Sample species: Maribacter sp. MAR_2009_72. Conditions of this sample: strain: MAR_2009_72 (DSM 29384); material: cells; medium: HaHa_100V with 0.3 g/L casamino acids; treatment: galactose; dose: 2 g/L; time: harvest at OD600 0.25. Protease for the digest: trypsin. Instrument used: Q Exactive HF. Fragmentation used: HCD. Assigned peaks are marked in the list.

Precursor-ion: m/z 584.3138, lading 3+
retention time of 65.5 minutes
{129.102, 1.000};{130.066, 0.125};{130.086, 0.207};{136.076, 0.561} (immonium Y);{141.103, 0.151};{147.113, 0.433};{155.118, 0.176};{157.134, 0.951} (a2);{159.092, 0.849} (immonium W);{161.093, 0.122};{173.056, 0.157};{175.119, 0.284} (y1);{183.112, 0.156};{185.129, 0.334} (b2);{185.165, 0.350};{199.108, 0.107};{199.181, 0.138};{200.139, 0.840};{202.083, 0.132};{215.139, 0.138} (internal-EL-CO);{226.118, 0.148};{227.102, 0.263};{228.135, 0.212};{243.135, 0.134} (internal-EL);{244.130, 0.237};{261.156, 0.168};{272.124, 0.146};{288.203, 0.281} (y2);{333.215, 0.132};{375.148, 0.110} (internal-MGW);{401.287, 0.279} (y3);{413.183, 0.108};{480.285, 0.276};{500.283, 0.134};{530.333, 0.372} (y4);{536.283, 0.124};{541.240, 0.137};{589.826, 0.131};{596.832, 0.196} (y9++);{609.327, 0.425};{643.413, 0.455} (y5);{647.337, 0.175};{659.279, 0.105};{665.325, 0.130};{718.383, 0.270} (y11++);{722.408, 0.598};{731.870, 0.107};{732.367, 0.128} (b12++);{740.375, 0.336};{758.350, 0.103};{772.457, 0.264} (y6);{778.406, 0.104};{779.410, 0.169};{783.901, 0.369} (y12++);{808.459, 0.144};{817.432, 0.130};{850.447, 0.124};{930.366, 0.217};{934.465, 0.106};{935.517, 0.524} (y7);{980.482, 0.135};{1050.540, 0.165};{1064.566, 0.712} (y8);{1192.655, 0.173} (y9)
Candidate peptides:
1. ALMGWKEYELELLR, probability 99%
Precursor mass error: +4.1 ppm | Neutral mass: 1749.920 Da | Stretches of unproven order: A1-L2, G4-W5
Likely interfering peptide: NIPEWQMAIEFQNK (3+), giving 147.113 [y1], 228.135 [b2], 261.156 [y2], 536.283 [y4], 665.325 [y5], 778.406 [y6], 980.482 [y8]